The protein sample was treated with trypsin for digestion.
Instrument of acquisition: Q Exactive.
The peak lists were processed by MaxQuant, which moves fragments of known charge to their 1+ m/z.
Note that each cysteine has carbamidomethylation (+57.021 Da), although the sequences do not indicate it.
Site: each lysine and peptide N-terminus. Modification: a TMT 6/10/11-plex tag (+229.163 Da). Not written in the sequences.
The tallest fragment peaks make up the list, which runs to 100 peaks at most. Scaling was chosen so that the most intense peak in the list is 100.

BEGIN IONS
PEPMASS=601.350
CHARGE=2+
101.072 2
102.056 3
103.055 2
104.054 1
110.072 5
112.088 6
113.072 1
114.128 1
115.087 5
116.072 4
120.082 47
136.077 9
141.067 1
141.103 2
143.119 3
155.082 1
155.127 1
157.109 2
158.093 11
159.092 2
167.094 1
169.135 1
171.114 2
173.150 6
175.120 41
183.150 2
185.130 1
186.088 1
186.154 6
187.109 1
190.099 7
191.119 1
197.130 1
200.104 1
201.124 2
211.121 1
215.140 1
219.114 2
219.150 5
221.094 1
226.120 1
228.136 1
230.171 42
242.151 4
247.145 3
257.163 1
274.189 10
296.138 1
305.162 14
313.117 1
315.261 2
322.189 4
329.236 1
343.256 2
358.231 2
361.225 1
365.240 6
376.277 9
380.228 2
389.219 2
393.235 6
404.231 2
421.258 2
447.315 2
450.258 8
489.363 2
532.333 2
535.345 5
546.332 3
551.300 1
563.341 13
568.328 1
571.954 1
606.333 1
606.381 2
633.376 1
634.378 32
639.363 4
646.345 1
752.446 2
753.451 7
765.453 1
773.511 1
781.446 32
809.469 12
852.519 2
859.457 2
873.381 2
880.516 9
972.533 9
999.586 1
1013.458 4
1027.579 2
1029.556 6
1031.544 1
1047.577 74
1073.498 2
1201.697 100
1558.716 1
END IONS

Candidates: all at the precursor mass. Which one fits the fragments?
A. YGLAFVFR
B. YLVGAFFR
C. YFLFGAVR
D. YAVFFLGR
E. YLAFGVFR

Pick A, YGLAFVFR. Matched b and y ion counts: 14 for A, 6 for B, 5 for C, 6 for D and 8 for E.

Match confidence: very strong
Labelled peaks:
mz,ion
112.088,imm(R-NH3)
120.082,imm(F)
136.077,imm(Y)
157.109,y1-H2O+
158.093,y1-NH3+
175.120,y1+
230.171,whole tag
242.151,internal GLA
305.162,y2-NH3+
322.189,y2+
365.240,a1+
389.219,internal GLAF
393.235,b1+
404.231,y3-NH3+
421.258,y3+
450.258,b2+
535.345,a3+
551.300,y4-NH3+
563.341,b3+
568.328,y4+
606.381,a4+
634.378,b4+
639.363,y5+
752.446,y6+
753.451,a5+
781.446,b5+
809.469,y7+
852.519,a6+
880.516,b6+
999.586,a7+
1027.579,b7+
1201.697,parent+